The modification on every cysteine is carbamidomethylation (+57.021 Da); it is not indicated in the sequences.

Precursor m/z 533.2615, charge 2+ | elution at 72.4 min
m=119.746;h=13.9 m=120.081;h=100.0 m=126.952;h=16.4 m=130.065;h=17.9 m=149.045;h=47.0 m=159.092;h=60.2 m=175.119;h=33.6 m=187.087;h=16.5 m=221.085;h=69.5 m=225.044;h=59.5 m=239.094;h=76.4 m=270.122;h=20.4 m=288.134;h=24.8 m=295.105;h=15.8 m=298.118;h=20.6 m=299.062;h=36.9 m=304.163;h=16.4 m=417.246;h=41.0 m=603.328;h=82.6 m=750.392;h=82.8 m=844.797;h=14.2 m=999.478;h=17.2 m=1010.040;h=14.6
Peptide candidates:
- EWFWLER (0.99)
Formula: C53H68N12O12 | Mass error: +0.5 ppm | Share of listed intensity explained: 51% | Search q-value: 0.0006 | Protein: Ceramide synthase 3 (CERS3, Q8IU89) | Observed mass: 1064.508 Da | Order not fixed by the main ion series: E1-W2
Identified fragments:
y1: 175.119
y2: 304.163
y3: 417.246
y4: 603.328
y5: 750.392
b2-H2O: 298.118
a2: 288.134
Imm-F: 120.081
Imm-W: 159.092

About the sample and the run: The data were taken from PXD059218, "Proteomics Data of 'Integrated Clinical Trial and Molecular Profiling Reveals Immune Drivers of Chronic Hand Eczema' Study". Organism: Homo sapiens. Recorded for this sample: material: skin. Digestion: trypsin. Fragment spectra were generated by HCD and measured on Orbitrap Exploris 480.